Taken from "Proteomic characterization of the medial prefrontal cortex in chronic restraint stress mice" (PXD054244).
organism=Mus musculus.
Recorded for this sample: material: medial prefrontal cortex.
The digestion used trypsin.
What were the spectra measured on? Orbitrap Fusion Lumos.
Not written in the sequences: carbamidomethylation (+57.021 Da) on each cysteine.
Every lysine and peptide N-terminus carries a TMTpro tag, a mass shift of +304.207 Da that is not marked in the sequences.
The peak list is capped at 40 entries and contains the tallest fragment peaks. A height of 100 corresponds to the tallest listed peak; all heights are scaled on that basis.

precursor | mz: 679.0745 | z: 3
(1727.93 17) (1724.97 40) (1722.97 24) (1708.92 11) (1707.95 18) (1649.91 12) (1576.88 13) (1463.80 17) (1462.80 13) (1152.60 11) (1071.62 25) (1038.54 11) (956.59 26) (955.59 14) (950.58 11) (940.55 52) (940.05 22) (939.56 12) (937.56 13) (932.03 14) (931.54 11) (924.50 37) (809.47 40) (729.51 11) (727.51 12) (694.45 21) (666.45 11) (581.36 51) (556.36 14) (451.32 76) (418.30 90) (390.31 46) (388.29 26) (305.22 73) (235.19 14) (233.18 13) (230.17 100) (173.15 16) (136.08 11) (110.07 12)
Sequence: IYIDDNNKK, confident
Modifications: only the fixed ones; Elemental formula: C73[13C]21H154N16[15N]6O26; Calculated monoisotopic mass: 2034.1931 Da; Precursor error: +4.2 ppm; Share of listed intensity explained: 46%; Bonds covered: 8 of 8; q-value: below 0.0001; Residues the ladder does not order: none
Labelled peaks: y1 (451.32), y4(2+) (556.36), b1 (418.30), b2 (581.36), b3 (694.45), b4 (809.47), b5 (924.50), b6 (1038.54), b7 (1152.60), a1 (390.31), a3 (666.45), imm Y (136.08), tag ion (305.22)